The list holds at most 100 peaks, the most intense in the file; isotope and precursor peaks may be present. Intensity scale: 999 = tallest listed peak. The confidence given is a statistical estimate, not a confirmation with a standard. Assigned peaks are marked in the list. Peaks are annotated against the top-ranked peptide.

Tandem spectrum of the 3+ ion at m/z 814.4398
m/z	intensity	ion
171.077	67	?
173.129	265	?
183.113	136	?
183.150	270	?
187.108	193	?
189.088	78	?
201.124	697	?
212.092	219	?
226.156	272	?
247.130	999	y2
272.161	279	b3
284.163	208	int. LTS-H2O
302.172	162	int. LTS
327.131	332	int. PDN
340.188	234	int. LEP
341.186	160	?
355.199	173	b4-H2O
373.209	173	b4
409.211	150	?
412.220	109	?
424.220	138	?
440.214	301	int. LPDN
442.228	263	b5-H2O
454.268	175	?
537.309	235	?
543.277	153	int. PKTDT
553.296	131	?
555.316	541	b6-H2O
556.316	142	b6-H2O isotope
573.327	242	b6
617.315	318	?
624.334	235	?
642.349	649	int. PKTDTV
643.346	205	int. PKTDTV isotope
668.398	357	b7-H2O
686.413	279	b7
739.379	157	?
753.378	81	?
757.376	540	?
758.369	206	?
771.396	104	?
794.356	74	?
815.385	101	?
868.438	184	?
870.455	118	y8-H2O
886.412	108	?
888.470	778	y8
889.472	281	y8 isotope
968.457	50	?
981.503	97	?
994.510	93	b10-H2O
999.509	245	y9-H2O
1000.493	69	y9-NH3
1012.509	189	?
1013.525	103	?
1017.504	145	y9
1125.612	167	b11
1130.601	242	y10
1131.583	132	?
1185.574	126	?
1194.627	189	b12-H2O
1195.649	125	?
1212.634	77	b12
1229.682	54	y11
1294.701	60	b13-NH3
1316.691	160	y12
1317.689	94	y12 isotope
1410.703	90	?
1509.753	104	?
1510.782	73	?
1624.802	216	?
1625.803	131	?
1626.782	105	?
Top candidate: TGLTSILPDNISVLEPKTDTVDL (probable)
Modified residues: none
Monoisotopic mass: 2440.2949 Da
Mass error: +1.1 ppm
Share of listed intensity explained: 55%
Bonds covered: 10 of 22
Source protein: 40S ribosomal protein S3 (PF3D7_1465900, Q8IKH8)
Residues: 199-221
Order not fixed by the main ion series: T1-L3, S5-I6, P8-I11, P16-V21, D22-L23

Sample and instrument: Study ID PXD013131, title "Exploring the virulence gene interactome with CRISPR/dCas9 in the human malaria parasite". The sample comes from Plasmodium falciparum 3D7. Experimental condition: strain: 3D7. Proteins were cut into peptides with trypsin. Spectra were acquired by HCD fragmentation; the instrument was Q Exactive HF-X.